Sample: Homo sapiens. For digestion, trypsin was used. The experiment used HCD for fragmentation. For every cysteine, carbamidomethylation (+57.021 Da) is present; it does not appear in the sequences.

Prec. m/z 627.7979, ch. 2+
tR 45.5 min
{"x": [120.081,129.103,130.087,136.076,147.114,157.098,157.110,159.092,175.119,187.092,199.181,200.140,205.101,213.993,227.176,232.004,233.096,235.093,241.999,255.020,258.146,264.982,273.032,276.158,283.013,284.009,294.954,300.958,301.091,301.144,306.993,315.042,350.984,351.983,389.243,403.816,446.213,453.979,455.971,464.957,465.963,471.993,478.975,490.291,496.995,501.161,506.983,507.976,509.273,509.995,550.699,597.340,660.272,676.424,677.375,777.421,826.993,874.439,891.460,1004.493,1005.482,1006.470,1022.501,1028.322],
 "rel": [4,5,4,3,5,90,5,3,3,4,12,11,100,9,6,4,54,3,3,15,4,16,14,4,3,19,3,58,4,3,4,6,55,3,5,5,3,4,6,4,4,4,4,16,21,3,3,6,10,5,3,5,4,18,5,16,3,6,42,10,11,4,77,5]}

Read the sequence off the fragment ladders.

A precursor at m/z 627.7979 with charge 2+ means a neutral mass of 1253.581 Da.

y ions in order from the C-terminus, measured from water plus a proton (19.018):
y1 147.114: +128.096 = K
y2 276.158: +129.044 = tentatively E
y3 389.243: +113.085 = L/I
y4 490.291: +101.048 = T
y6 777.421: +287.130 = a gap that could be M + R, or T + W
y7 891.460: +114.039 = N
y8 1022.501: +131.041 = M
Step from the last y ion to MH+: 232.09 = a gap that could be M + T

Sequence with mass gaps: [gap 232.09]MN[gap 287.130]TL[gap 129.044]K. Leu and Ile weigh the same, so both are written L.

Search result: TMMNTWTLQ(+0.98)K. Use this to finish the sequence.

TM weighs 232.088, for the gap of 232.09.
TW weighs 287.127, for the gap of 287.130.
Q(+0.98) weighs 129.043, for the gap of 129.044.
The whole peptide comes to 1253.578 Da, against 1253.581 measured.

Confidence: 99%
Peak identities: 147.114 = y_1 +K, 276.158 = y_2 +Q(+0.98), 389.243 = y_3 +L, 490.291 = y_4 +T, 777.421 = y_6 +TW, 891.460 = y_7 +N, 1022.501 = y_8 +M, 233.096 = b_2 +TM, 129.103 = y_1-H2O, 130.087 = y_1-NH3, 258.146 = y_2-H2O, 874.439 = y_7-NH3, 1004.493 = y_8-H2O, 1005.482 = y_8-NH3, 205.101 = a_2, 159.092 = imm W